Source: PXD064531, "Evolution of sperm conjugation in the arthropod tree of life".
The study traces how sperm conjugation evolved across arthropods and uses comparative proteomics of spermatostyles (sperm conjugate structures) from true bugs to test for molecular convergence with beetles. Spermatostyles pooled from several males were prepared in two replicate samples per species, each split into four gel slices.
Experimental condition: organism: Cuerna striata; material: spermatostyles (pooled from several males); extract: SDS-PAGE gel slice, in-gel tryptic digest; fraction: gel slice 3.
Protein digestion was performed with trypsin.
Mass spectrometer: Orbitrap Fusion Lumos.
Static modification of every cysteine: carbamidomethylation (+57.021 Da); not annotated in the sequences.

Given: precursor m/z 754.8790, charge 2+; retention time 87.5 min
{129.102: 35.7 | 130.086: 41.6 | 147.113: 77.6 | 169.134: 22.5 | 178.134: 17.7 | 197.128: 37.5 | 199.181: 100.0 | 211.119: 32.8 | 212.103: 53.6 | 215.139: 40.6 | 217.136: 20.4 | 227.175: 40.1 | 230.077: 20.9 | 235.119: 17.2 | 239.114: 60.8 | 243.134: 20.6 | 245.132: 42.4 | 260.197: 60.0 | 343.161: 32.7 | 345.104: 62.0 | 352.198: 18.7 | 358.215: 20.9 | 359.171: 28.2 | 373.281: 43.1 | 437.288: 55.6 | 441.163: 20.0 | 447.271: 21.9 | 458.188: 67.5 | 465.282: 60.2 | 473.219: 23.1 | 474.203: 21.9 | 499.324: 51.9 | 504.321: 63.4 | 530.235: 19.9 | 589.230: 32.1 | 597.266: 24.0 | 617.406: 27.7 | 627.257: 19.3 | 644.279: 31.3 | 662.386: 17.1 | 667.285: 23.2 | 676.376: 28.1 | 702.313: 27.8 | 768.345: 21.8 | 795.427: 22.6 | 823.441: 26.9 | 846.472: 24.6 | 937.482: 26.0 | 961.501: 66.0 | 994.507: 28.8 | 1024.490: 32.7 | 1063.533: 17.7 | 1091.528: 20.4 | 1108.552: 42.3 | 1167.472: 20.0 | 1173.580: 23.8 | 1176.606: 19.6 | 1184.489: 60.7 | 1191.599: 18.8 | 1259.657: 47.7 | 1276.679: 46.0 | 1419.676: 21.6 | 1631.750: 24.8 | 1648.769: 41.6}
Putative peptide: ELEICAMYPVGVK (fairly confident, 90%)
Calculated monoisotopic mass: 1507.7415 Da; Precursor error: +1.3 ppm; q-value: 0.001; From protein: Peptidase S1 domain-containing protein (g.1350, A0A1B6G4D0); Precursor neutral mass: 1507.743 Da
Fragment assignments:
  147.113 y1
  499.324 y5
  130.086 y1-NH3
  215.139 a2
  129.102 y1-H2O
  1024.490 y9
  243.134 b2
  662.386 y6